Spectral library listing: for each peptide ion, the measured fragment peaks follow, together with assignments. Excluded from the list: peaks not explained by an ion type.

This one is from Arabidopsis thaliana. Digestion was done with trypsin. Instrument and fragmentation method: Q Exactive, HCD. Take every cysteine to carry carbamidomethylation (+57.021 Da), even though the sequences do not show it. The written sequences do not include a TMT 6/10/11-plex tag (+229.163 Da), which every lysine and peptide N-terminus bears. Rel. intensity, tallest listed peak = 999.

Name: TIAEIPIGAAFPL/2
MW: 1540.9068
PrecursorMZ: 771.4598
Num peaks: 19
120.080 246 immonium F
211.143 69 y2-18
229.154 811 y2
230.170 160 tag ion
245.129 44 internal FP
268.164 368 internal PIG
331.217 70 b1
339.203 90 internal PIGA
376.220 53 y3
444.304 56 b2
515.339 98 b3
616.385 99 a4
644.379 839 b4
729.469 86 a5
739.460 34 b5-18
757.461 999 b5
1024.621 70 b8
1095.656 50 b9
1166.703 49 b10
Certainty: 99%

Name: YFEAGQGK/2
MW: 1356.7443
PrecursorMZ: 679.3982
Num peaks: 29
136.079 35 immonium Y
230.175 999 tag ion
258.117 24 internal EAG
365.247 150 a1
376.285 163 y1
393.242 244 b1
433.306 143 y2
512.320 29 a2
540.314 99 b2
561.367 48 y3
618.393 166 y4
641.366 60 a3
669.358 227 b3
670.884 50 precursor-17(2+)
671.396 35 precursor-17(2+) M+1
689.426 210 y5
712.403 30 a4
740.397 87 b4
797.429 69 b5
800.461 47 y6-18
801.447 21 y6-17
818.474 100 y6
819.491 29 y6 M+1
897.493 48 a6
925.473 79 b6
926.488 27 b6 M+1
965.547 173 y7
966.565 61 y7 M+1
982.508 36 b7
Certainty: 90%

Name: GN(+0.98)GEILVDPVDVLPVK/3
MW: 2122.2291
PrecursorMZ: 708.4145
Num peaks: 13
230.169 669 tag ion
286.698 157 y3(2+)
312.155 418 internal VDP
376.273 840 y1
402.221 199 b2
427.178 207 internal DPVD
475.343 165 y2
572.397 999 y3
588.284 198 b4
701.368 467 b5
814.448 434 b6
913.522 160 b7
1028.544 429 b8
Certainty: 95%

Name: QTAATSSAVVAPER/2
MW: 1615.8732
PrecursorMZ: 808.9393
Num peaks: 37
112.086 104 immonium R-17
175.118 922 y1
227.102 130 internal PE
230.168 999 tag ion
244.128 75 internal TAA
330.231 408 a1
358.227 721 b1
384.185 484 y3-17
401.211 262 y3
431.282 127 a2
455.222 121 y4-17
459.272 317 b2
472.247 224 y4
502.312 93 a3
530.309 369 b3
571.315 210 y5
601.352 359 b4
670.376 131 y6
702.390 200 b5
789.417 106 b6
799.930 395 precursor-18(2+)
828.448 110 y8
858.447 95 b7-18
859.439 108 b7-17
876.459 167 b7
915.483 262 y9
919.502 91 a8
929.484 214 b8-18
947.485 442 b8
1016.530 262 y10
1046.564 504 b9
1087.575 357 y11
1145.633 265 b10
1158.607 325 y12
1216.659 256 b11
1259.659 698 y13
1442.733 207 b13
Certainty: 99%

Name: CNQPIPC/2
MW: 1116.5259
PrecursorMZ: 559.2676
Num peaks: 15
133.042 46 immonium C(cam)
179.048 485 y1
230.169 442 tag ion
276.100 999 y2
362.206 29 a1
390.200 115 b1
504.240 194 b2
505.252 28 b2 M+1
604.305 251 a3
615.271 31 b3-17
632.300 851 b3
701.361 29 a4
729.348 186 b4
814.444 164 a5
842.444 60 b5
Certainty: 99%

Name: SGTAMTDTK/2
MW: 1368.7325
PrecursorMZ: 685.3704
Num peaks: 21
230.169 999 tag ion
289.207 106 a1
317.201 100 b1
374.222 89 b2
376.273 266 y1
447.269 91 a3
475.267 147 b3
477.321 694 y2
518.307 72 a4
546.304 299 b4
592.346 113 y3
676.365 97 precursor-18(2+)
676.860 103 precursor-17(2+)
677.344 180 b5
693.397 112 y4
778.397 64 b6
824.438 155 y5
875.397 59 b7-18
893.423 506 b7
994.469 67 b8
1053.540 128 y8
Certainty: 99%